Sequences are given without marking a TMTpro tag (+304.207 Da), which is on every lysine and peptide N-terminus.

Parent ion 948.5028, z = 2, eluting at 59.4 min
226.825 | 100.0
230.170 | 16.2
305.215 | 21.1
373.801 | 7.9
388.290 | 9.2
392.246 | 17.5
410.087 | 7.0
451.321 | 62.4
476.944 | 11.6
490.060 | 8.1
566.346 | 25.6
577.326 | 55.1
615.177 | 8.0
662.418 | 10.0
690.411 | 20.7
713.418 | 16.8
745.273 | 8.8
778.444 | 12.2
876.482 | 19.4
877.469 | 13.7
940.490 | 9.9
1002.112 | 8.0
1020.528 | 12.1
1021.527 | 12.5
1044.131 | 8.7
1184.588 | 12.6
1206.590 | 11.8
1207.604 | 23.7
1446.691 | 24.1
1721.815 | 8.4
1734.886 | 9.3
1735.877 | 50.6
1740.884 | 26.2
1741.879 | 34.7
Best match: SGQISNEYFDK [high, 99%]
Modified residues: only the fixed ones
Formula: C72[13C]14H132N16[15N]4O27
Theoretical neutral mass: 1894.9922 Da
Precursor error: -0.6 ppm
Backbone bonds with an ion: 7 of 10
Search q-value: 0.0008
From protein: Orotate phosphoribosyltransferase (pyrE, Q6MP84)
Residues: 32-42
Taxon: Bdellovibrio bacteriovorus
Order taken from the database: G2-Q3, S5-E7
Interpreted peaks:
451.321  y1
566.346  y2
713.418  y3
876.482  y4
1206.590  y7
392.246  b1
577.326  b3
690.411  b4
1020.528  b7
662.418  a4
305.215  intact tag
1021.527  b7 M+1

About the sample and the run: The biological source of the sample is Bdellovibrio bacteriovorus HD100. Conditions of this sample: strain: HD100 and K-12 MG1655; material: cell pellet; genotype: wild type; medium: Ca/HEPES buffer. Digested with trypsin. The spectra were recorded on Orbitrap Fusion Lumos.